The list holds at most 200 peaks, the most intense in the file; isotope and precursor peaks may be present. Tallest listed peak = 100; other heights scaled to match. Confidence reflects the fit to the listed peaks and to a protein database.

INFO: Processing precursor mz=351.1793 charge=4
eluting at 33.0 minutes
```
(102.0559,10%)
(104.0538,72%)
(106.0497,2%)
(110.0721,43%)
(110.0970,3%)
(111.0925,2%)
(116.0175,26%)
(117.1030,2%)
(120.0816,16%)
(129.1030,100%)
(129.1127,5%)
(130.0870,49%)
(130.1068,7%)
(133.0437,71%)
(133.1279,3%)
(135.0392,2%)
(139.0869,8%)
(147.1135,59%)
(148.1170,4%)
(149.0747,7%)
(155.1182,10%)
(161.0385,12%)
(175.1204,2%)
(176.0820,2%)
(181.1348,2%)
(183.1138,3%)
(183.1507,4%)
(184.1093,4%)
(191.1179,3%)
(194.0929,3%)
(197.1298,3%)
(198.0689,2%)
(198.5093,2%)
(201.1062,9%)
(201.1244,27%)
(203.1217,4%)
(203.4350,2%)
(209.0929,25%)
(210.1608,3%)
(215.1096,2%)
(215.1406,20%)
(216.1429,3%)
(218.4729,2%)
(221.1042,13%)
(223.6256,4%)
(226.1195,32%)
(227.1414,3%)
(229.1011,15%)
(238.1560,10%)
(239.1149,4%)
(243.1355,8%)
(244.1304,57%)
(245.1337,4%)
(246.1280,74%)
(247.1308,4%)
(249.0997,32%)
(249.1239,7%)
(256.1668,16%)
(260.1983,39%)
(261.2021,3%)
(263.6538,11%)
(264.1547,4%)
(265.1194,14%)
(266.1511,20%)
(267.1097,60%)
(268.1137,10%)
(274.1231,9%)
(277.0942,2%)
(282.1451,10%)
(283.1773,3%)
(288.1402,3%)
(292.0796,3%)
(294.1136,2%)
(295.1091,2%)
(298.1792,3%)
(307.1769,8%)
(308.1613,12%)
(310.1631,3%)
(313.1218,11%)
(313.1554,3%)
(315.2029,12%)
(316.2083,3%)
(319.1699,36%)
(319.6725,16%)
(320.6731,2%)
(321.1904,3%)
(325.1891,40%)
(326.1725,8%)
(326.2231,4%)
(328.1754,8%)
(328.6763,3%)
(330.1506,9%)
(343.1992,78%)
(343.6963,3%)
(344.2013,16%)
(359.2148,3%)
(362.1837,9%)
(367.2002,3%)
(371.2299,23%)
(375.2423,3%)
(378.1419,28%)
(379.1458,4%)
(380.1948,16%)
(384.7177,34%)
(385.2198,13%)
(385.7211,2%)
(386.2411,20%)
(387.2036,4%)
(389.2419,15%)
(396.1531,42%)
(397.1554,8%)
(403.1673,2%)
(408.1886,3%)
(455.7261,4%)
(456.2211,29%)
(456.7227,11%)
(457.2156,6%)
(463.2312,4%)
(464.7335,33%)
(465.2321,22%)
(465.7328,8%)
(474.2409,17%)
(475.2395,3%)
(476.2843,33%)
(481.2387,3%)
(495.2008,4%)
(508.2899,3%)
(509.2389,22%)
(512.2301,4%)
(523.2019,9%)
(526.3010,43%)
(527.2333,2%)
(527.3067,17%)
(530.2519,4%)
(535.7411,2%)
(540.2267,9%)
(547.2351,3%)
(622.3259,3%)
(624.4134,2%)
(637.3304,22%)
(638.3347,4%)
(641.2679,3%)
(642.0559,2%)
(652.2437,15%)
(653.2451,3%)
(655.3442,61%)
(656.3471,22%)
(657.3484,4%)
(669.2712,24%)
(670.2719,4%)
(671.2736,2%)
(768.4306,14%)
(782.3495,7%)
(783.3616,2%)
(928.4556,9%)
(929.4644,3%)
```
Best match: DKVMC(cam)IEHEIK
Confidence: 0.99
Modifications: carbamidomethylation on C5 | Chemical formula: C59H100N16O19S2 | Bond coverage: 9 of 10 | From protein: Signal transducer and activator of transcription 1-alpha/beta (STAT1, P42224) | Residues: 151-161 | Precursor neutral mass: 1400.688 Da
Explained peaks:
129.1030 y1-H2O
343.1992 b3
246.1280 internal C(cam)I-CO
104.0538 immonium M
133.0437 immonium C(cam)
655.3442 y5
267.1097 internal EH
147.1135 y1
244.1304 b2
130.0870 y1-NH3
526.3010 y4
110.0721 immonium H
396.1531 internal EHE
325.1891 b3-H2O
260.1983 y2
319.1699 y5-H2O(2+)
384.7177 y6(2+)
464.7335 y7(2+)
226.1195 b2-H2O
249.0997 internal EH-H2O
378.1419 internal EHE-H2O
371.2299 y3-H2O
509.2389 internal IEHE
465.2321 y7(2+) M+1
656.3471 y5 M+1
637.3304 y5-H2O
215.1406 internal IE-CO
474.2409 b4
527.3067 y4 M+1
380.1948 internal IEH
319.6725 y5-H2O(2+) M+1
344.2013 b3 M+1
389.2419 y3
768.4306 y6
385.2198 y6(2+) M+1
315.2029 a3
263.6538 y4(2+)
268.1137 internal EH M+1
102.0559 immonium E
274.1231 internal C(cam)I
362.1837 internal IEH-H2O
540.2267 internal C(cam)IEH
928.4556 y7
243.1355 internal IE
326.1725 b3-NH3
465.7328 y7(2+) M+2
328.1754 y5(2+)
397.1554 internal EHE M+1
130.1068 y1-H2O M+1
457.2156 b4-NH3
247.1308 internal C(cam)I-CO M+1
638.3347 y5-H2O M+1
530.2519 y8(2+)
148.1170 y1 M+1
455.7261 y7-H2O(2+)
379.1458 internal EHE-H2O M+1
245.1337 b2 M+1
239.1149 internal EH-CO
264.1547 y4(2+) M+1
657.3484 y5 M+2
261.2021 y2 M+1
929.4644 y7 M+1
359.2148 internal KVM
292.0796 internal MC(cam)
328.6763 y5(2+) M+1
316.2083 a3 M+1
216.1429 internal IE-CO M+1
508.2899 y4-H2O
403.1673 internal C(cam)IE
385.7211 y6(2+) M+2

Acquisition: This one is from Homo sapiens. Conditions of this sample: extract: whole proteome; method: triplex SILAC (light/medium/heavy), basic reversed-phase fractionation, Q Exactive; silac mix: light DMSO, medium lenalidomide 1 uM, heavy lenalidomide 10 uM; fraction: 15. The proteins were cleaved with trypsin. Fragment ions were generated by HCD.